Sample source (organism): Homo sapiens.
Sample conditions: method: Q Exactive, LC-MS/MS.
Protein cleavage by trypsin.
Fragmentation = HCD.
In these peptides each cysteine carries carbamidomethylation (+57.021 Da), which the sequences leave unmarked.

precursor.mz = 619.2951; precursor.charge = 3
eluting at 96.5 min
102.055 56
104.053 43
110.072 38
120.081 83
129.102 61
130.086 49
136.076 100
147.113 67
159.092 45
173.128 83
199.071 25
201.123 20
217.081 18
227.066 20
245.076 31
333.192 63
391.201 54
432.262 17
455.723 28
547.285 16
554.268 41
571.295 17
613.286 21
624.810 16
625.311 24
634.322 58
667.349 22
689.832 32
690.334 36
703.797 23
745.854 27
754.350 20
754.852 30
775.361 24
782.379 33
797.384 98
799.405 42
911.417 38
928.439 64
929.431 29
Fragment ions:
147.113: y1
333.192: y2
432.262: y3
547.285: y4
634.322: y5
797.384: y6
571.295: b5
799.405: b7
928.439: b8
129.102: y1-18
130.086: y1-17
554.268: b5-17
667.349: b6-17
782.379: b7-17
391.201: b7-18(2+)
911.417: b8-17
455.723: b8-18(2+)
703.797: b12-18(2+)
613.286: parent-18(3+)
217.081: int DE-28
227.066: int DE-18
245.076: int DE
102.055: immonium E
104.053: immonium M
136.076: immonium Y
159.092: immonium W
Plausible peptides:
- QTRQGLDEMYSDVWK	0.99
Chemical formula: C80H122N22O27S
Calculated monoisotopic mass: 1854.8570 Da
Explained intensity: 70%
Species: Homo sapiens
Precursor neutral mass: 1854.863 Da
Residues the ladder does not order: Q1-G5, L6-D7